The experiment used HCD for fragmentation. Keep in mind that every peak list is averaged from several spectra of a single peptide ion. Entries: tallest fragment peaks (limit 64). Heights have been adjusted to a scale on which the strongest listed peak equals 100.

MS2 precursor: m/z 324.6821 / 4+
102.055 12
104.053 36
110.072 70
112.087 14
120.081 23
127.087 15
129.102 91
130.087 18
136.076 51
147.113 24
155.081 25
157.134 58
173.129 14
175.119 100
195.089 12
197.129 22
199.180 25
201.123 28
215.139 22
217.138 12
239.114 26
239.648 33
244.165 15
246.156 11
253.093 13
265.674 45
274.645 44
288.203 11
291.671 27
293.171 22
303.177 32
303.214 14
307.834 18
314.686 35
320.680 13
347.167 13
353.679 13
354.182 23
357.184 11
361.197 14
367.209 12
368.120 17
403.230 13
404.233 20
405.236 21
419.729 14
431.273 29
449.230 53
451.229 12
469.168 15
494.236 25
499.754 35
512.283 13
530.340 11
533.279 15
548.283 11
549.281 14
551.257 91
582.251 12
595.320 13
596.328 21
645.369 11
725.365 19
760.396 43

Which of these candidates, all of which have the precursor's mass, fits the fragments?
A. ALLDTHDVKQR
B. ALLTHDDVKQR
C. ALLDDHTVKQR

B, sequence ALLTHDDVKQR. Tally of matched b and y ions: 7 for A, 9 for B and 6 for C.

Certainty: 99%
Ions assigned:
110.072: H immonium
112.087: R-NH3 immonium
157.134: a_2
175.119: y_1
265.674: y_4++
303.177: y_2
368.120: int(HDD)
431.273: y_3
449.230: y_7++
469.168: int(THDD)
499.754: y_8++
530.340: y_4
645.369: y_5
760.396: y_6